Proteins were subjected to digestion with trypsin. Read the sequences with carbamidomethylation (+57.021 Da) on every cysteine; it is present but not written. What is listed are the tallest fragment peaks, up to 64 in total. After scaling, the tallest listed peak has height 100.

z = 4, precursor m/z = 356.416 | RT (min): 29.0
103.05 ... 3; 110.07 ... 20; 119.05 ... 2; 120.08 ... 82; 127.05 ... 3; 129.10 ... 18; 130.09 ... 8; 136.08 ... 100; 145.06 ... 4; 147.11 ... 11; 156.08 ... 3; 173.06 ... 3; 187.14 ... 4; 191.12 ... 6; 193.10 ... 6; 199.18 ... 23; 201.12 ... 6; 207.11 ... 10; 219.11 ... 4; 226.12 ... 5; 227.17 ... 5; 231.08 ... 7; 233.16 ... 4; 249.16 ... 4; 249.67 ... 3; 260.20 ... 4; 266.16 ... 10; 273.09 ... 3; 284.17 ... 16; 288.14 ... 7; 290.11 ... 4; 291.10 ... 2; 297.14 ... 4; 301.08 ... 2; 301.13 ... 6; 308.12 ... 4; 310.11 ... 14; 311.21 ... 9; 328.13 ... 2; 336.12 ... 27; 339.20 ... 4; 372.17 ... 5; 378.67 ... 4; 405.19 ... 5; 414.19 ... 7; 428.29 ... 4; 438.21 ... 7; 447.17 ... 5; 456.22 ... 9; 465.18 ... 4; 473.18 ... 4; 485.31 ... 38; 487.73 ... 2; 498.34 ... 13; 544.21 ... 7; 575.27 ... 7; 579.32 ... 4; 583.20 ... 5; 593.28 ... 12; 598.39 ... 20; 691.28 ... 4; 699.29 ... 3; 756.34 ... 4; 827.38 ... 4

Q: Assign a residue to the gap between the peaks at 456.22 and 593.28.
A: Gap: 137.06 | Match: histidine (H) | Residue mass: 137.06

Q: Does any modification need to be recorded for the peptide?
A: No reportable modification.

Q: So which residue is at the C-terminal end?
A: K, lysine.

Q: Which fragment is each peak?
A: y1 at 147.11, y2 at 284.17, y4 at 456.22, y5 at 593.28, y5^2+ at 297.14, y6 at 756.34, y6^2+ at 378.67, y7 at 827.38, y7^2+ at 414.19, y8^2+ at 487.73, b2 at 173.06, b3 at 336.12, y1-H2O at 129.10, y1-NH3 at 130.09, y2-H2O at 266.16, y4-H2O at 438.21, y5-H2O at 575.27, y5-H2O^2+ at 288.14, y7-H2O^2+ at 405.19, a2 at 145.06, a3 at 308.12, int FA-CO at 191.12, int FA at 219.11, int YH at 301.13, int HGD at 310.11, int AYH at 372.17, int HGDH at 447.17, int YHGD at 473.18, H immonium at 110.07, F immonium at 120.08, Y immonium at 136.08

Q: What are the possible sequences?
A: DGYLFAYHGDHK, confident, 99%

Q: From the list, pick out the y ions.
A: y1, y2, y4, y5, y6, y7 and y8.

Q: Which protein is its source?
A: alpha-glucosidase (SMACR_08406, A0A8S8ZKS2), residues 611 to 622.

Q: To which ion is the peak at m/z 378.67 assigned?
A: The peak at m/z 378.67 comes from y6^2+, that is, the last 6 residues (YHGDHK), charge 2+.

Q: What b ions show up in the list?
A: b2 and b3.